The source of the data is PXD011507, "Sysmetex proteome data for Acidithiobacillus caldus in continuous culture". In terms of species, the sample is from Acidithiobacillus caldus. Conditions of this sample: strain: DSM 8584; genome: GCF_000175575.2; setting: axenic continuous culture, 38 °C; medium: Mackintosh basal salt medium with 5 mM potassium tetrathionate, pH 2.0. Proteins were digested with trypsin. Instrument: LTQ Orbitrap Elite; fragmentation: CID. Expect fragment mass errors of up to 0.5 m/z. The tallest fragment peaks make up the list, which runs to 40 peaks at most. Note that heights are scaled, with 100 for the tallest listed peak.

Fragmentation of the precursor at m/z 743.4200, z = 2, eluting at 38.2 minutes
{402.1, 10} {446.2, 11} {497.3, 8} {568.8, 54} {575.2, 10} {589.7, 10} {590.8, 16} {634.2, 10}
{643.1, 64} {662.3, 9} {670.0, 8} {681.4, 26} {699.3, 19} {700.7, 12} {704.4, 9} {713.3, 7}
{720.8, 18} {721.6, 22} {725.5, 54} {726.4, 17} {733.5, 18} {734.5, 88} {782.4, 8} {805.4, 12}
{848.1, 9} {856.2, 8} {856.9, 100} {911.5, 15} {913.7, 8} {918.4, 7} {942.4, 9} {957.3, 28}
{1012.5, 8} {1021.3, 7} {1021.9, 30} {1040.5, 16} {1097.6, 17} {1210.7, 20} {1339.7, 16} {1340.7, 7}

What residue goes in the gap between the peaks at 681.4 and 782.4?
The observed gap, 101.0, agrees with the residue mass of threonine (T), 101.0.

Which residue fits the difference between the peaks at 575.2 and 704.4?
The observed gap, 129.2, agrees with the residue mass of glutamate (E), 129.0.

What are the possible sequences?
ARQVLLTEEGIEK
Match probability: 0.99

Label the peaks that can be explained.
{"y4": 446.2, "y5": 575.2, "y6": 704.4, "y7": 805.4, "y8": 918.4, "b6": 681.4, "b7": 782.4, "b8": 911.5, "b9": 1040.5, "b10": 1097.6, "b11": 1210.7, "b12": 1339.7, "a9": 1012.5, "prec-18^2": 734.5, "b12 iso1": 1340.7}

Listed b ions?
b6, b7, b8, b9, b10, b11 and b12.